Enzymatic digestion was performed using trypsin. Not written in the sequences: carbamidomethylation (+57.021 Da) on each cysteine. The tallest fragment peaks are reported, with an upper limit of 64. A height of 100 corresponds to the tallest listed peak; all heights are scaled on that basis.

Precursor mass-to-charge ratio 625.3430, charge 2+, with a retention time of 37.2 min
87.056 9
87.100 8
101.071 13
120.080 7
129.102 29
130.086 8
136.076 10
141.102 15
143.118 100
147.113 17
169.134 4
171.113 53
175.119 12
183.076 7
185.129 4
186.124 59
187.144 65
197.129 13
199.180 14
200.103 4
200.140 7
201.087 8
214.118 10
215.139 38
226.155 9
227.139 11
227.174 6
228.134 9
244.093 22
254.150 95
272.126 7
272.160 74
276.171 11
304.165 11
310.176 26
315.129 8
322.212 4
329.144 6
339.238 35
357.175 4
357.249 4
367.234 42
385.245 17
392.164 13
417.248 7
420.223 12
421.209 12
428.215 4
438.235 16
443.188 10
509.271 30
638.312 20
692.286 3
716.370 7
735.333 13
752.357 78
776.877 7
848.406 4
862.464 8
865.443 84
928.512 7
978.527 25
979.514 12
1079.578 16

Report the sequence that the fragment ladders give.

The precursor has m/z 625.3430 and charge 2+, which gives a neutral mass of 1248.671 Da.

The y ions, taken from the C-terminus, build up from water plus a proton (19.018):
y1 147.113: +128.095 = K
y2 310.176: +163.063 = Y
y3 438.235: +128.059 = Q
y4 509.271: +71.036 = A
y5 638.312: +129.041 = E
y6 752.357: +114.045 = N
y7 865.443: +113.086 = L/I
y8 978.527: +113.084 = L/I
y9 1079.578: +101.051 = T
MH+ minus the last y ion: 170.10 = a gap that could be A + V, or G + L/I

Starting from a proton (1.007), the b series reads from the N-terminus:
b2 171.113: +170.106 = a gap that could be A + V, or G + L/I
b3 272.160: +101.047 = T
b4 385.245: +113.085 = L/I

These singly charged ions give only part of the sequence: [170.106]TLLNEAQYK. Mass does not tell L from I, so L stands for either.

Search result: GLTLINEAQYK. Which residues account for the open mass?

170.106 Da is GL, whose residues add up to 170.106.
Calculated mass 1248.671 Da; observed 1248.671 Da.

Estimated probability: 99%
Ion assignments:
| m/z | ion |
|---|---|
| 147.113 | y1 |
| 310.176 | y2 |
| 438.235 | y3 |
| 509.271 | y4 |
| 638.312 | y5 |
| 752.357 | y6 |
| 865.443 | y7 |
| 978.527 | y8 |
| 1079.578 | y9 |
| 171.113 | b2 |
| 272.160 | b3 |
| 385.245 | b4 |
| 129.102 | y1-H2O |
| 130.086 | y1-NH3 |
| 420.223 | y3-H2O |
| 421.209 | y3-NH3 |
| 735.333 | y6-NH3 |
| 254.150 | b3-H2O |
| 367.234 | b4-H2O |
| 143.118 | a2 |
| 357.249 | a4 |
| 183.076 | int EA-H2O |
| 187.144 | int LT-CO |
| 197.129 | int LT-H2O |
| 199.180 | int LI-CO |
| 200.103 | int AQ |
| 200.140 | int IN-CO |
| 201.087 | int EA |
| 215.139 | int LT |
| 227.174 | int LI |
| 228.134 | int IN |
| 244.093 | int NE |
| 315.129 | int NEA |
| 329.144 | int EAQ |
| 357.175 | int INE |
| 428.215 | int INEA |
| 443.188 | int NEAQ |
| 87.056 | imm(N) |
| 101.071 | imm(Q) |
| 136.076 | imm(Y) |